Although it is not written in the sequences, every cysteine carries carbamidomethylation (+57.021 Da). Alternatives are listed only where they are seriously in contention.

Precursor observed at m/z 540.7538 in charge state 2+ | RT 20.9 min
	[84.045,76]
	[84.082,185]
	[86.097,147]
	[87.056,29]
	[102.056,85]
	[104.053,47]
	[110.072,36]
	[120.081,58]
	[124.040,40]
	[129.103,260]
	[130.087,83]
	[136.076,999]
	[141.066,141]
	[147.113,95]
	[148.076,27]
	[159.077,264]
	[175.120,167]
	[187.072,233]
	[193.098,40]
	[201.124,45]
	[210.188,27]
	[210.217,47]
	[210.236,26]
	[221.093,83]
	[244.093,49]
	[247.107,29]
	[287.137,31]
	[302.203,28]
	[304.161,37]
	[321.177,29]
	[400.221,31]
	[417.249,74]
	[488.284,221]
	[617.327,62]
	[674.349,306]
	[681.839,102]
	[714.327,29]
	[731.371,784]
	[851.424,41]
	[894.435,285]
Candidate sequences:
1. GEYGGEALER - 0.99
Modifications: none
Explained intensity: 74%
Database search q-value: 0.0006
Marked peaks:
136.076	immonium Y
731.371	y7+
674.349	y6+
894.435	y8+
159.077	a2+
187.072	b2+
488.284	y4+
175.120	y1+
86.097	immonium L/I
102.056	immonium E
221.093	internal-YG
84.045	immonium E-H2O
417.249	y3+
617.327	y5+
244.093	internal-GGE
193.098	internal-YG-CO
304.161	y2+
287.137	y2-NH3+
400.221	y3-NH3+

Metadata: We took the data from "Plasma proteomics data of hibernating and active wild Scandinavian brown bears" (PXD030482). Species sampled: Ursus arctos arctos. Recorded for this sample: material: blood plasma (EDTA); extract: 50K MWCO filter permeate. enzyme=trypsin. MS instrument: Q Exactive HF | fragmentation: HCD.